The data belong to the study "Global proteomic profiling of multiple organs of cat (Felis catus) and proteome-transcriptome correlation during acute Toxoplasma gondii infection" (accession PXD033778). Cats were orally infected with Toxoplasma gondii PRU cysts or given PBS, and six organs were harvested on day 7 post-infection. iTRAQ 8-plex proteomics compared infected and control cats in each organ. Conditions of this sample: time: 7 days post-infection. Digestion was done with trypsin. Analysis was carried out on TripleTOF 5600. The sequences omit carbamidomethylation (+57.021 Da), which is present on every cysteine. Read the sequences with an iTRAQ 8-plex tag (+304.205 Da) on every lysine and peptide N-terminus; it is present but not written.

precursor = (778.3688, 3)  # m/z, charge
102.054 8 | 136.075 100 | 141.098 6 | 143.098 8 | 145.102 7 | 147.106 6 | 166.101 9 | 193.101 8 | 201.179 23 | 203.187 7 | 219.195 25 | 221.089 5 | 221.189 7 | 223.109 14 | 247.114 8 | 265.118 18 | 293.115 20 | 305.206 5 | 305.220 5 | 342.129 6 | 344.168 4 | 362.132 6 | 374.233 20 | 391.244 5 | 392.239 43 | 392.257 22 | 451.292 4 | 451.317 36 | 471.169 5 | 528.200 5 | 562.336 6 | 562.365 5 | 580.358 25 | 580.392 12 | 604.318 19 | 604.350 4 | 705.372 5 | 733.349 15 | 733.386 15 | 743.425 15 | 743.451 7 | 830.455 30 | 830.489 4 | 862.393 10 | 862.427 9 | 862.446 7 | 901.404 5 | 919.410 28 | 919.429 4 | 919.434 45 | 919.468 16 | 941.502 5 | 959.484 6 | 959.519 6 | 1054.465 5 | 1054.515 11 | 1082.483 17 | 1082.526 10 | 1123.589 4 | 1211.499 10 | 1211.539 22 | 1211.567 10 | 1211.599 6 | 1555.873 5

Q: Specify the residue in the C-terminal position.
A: K, that is, lysine.

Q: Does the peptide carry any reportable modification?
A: No modification to report.

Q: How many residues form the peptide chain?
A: A total of 14 residues.

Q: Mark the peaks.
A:
  451.32 y1
  580.36 y2
  743.43 y3
  830.46 y4
  959.48 y5
  392.24 b1
  604.32 b3
  733.35 b4
  862.39 b5
  919.43 b6
  1082.48 b7
  1211.54 b8
  562.34 y2-H2O
  941.50 y5-H2O
  901.40 b6-H2O
  705.37 a4
  342.13 PDE internal
  471.17 PDEE internal
  102.05 Imm-E
  136.08 Imm-Y

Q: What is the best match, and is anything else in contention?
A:
1) SPDEEGYEYESYEK (99%)

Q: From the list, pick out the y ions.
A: y1, y2, y3, y4 and y5.

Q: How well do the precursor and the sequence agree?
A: The theoretical value, m/z 778.3688, yields a relative error of +0.1 ppm.

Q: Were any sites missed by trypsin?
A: No, none.